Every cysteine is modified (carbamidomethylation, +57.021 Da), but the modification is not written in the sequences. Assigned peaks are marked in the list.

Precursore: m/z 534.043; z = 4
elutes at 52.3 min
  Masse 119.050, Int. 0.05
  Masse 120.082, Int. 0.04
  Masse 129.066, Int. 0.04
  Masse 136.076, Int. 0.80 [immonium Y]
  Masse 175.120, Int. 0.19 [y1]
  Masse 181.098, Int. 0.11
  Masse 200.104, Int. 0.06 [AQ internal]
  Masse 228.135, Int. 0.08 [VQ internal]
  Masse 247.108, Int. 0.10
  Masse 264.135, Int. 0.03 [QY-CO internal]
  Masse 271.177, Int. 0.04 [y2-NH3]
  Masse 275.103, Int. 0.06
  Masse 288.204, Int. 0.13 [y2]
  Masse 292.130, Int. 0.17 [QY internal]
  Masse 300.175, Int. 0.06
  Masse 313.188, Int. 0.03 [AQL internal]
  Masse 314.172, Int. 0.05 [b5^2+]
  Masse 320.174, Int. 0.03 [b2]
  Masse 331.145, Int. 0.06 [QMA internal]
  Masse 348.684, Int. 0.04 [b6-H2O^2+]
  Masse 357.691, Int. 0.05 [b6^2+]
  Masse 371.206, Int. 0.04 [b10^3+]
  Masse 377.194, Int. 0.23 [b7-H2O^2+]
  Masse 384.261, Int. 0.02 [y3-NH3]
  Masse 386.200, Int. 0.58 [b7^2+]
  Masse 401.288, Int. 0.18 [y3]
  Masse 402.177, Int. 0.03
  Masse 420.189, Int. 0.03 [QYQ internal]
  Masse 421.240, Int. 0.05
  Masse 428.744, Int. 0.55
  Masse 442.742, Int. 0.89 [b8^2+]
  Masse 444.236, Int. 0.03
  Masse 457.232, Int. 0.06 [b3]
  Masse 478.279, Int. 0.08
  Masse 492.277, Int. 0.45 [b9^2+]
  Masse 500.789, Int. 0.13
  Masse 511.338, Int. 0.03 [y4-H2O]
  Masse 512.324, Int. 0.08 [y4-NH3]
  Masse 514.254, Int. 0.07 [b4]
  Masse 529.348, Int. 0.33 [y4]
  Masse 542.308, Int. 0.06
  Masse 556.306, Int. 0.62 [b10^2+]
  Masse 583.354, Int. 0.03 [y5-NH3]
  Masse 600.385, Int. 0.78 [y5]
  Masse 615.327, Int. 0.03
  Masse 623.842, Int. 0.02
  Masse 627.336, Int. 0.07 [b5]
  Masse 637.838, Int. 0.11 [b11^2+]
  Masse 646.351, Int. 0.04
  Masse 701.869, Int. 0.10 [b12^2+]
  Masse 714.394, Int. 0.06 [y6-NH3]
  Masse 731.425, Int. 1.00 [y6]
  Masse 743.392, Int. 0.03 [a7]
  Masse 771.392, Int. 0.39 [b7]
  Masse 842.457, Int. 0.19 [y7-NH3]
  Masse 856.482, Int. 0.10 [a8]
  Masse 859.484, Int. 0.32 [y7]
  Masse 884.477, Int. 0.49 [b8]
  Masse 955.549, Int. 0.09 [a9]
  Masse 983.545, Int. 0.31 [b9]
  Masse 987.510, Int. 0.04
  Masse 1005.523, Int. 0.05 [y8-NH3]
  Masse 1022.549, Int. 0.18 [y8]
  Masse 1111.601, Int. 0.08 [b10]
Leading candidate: RYHGLSGLVQYQMAQLLR (near certain, 99%)
Protein: 1-aminocyclopropane-1-carboxylate synthase-like protein 1 (ACCS, Q96QU6) | Position in protein: 351-368 | Protein's organism: Homo sapiens | Precursor neutral mass: 2132.143 Da | Residues the ladder does not order: R1-Y2

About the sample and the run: Sample origin: Homo sapiens. Fragmentation | HCD.